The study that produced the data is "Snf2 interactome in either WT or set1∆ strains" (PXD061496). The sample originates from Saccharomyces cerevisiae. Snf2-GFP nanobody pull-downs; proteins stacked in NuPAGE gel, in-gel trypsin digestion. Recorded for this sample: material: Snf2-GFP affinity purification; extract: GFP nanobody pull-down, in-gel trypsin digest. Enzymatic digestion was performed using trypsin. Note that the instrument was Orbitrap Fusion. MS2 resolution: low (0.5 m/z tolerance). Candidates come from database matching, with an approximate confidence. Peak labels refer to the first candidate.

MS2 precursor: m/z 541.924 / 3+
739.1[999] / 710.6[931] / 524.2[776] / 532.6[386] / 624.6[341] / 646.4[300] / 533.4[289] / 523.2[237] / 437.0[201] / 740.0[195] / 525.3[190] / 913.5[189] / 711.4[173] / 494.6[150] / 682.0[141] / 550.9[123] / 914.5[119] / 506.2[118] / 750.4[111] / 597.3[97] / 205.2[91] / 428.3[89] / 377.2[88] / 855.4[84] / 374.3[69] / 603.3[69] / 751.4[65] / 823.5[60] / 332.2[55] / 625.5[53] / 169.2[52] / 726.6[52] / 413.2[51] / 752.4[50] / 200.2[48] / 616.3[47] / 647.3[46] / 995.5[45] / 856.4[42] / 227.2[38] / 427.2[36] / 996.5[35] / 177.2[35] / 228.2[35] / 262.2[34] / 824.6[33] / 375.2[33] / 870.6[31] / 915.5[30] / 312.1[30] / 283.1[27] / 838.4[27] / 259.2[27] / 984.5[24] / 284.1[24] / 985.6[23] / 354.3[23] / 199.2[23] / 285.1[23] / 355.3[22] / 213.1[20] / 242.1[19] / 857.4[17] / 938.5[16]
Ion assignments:
- 597.3: y4
- 437.0: y6^2 +FQ
- 494.6: y7^2 +D
- 550.9: y8^2 +L
- 624.6: y9^2 +F
- 682.0: y10^2 +D
- 710.6: y11^2 +G
- 739.1: y12^2 +G
- 205.2: b2 +FG
- 262.2: b3 +G
- 377.2: b4 +D
- 524.2: b5 +F
- 855.4: y6-NH3
- 506.2: b5-H2O
- 177.2: a2
- 525.3: b5 13C
- 856.4: y6-NH3 13C
Match: FGGDFLDFQVHE[Carbamidomethyl]R (40%); FGGDFLDFQVH[Carbamidomethyl]ER (30%)